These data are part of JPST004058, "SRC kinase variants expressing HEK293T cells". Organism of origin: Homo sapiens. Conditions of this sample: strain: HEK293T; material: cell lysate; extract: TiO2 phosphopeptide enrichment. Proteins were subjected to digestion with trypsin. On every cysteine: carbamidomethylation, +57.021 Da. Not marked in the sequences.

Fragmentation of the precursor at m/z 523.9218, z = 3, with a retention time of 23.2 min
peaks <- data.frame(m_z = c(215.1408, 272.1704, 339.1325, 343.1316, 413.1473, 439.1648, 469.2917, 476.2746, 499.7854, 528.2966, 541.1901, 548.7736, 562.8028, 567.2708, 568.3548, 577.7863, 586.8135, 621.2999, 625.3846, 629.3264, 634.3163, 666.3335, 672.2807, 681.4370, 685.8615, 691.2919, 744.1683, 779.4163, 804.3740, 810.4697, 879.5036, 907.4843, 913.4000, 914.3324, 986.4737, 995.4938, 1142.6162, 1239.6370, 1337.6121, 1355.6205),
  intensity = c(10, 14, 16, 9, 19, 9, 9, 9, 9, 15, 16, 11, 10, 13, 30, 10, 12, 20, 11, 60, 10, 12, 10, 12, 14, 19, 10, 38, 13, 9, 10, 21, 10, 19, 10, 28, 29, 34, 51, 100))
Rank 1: TLDSGTSEIVKS[Phospho]PR, probability 99%
PTMs: phosphorylation on S12 | Elemental formula: C62H109N18O27P | Matched intensity: 60% | Bond coverage: 8 of 13
Marked peaks:
- 215.1408: b2
- 272.1704: y2
- 439.1648: y3
- 469.2917: y4-H3PO4
- 499.7854: y9-H3PO4++
- 528.2966: y10-H3PO4++
- 548.7736: y9++
- 567.2708: y4
- 568.3548: y5-H3PO4
- 629.3264: y12-H3PO4++
- 666.3335: y5
- 681.4370: y6-H3PO4
- 685.8615: y13-H3PO4++
- 779.4163: y6
- 995.4938: y8
- 1142.6162: y11-H3PO4
- 1337.6121: y12-H2O
- 1355.6205: y12